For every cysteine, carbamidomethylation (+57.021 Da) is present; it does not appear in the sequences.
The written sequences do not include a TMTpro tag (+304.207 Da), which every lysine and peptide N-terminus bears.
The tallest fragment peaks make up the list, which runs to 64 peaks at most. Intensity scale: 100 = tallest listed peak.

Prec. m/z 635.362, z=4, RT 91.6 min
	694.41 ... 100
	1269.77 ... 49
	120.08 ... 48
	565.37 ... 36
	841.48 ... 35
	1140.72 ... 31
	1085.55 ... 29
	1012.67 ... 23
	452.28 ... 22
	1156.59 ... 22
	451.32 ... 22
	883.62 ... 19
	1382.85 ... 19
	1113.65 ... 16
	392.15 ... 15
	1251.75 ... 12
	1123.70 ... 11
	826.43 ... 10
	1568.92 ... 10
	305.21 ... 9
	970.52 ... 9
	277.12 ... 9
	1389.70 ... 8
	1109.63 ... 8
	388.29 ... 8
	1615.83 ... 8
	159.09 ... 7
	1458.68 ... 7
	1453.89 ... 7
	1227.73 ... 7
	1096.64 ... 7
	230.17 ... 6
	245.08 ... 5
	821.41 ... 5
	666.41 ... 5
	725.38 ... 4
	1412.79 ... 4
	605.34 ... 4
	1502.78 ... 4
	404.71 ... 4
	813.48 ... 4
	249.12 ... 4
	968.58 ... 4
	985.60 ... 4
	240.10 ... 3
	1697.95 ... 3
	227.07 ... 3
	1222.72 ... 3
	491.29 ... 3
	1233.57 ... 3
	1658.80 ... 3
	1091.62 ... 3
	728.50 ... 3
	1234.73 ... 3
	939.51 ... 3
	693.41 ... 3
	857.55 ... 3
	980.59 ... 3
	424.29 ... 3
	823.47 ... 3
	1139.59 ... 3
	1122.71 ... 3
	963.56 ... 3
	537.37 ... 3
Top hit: FIEFEDALEQEKK
P(correct): 0.99
Molecular formula: C98[13C]21H187N19[15N]6O34
Share of listed intensity explained: 77%
Backbone bonds with an ion: 12 of 12
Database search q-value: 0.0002
Organism: Rattus norvegicus
Order not fixed by the main ion series: none
Explained peaks: 120.08 is imm(F), 227.07 is internal ED-H2O, 245.08 is internal ED, 249.12 is internal EF-CO, 277.12 is internal EF, 305.21 is cleaved tag, 392.15 is internal FED, 424.29 is a1, 451.32 is y1, 452.28 is b1, 537.37 is a2, 565.37 is b2, 666.41 is a3, 694.41 is b3, 813.48 is a4, 823.47 is b4-H2O, 841.48 is b4, 883.62 is y2, 970.52 is b5, 1012.67 is y3, 1085.55 is b6, 1122.71 is y4-H2O, 1123.70 is y4-NH3, 1140.72 is y4, 1156.59 is b7, 1251.75 is y5-H2O, 1269.77 is y5, 1382.85 is y6, 1453.89 is y7, 1568.92 is y8, 1697.95 is y9

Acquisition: Sample: Rattus norvegicus. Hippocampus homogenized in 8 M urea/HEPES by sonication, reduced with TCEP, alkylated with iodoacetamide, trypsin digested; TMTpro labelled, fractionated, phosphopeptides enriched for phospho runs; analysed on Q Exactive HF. Sample details: material: hippocampus; time: young adult (8 weeks old at start); tmt mix: ethanol gavage and water gavage rats; fraction: 2. enzyme=trypsin. The mass spectrometer used for acquisition was Q Exactive HF.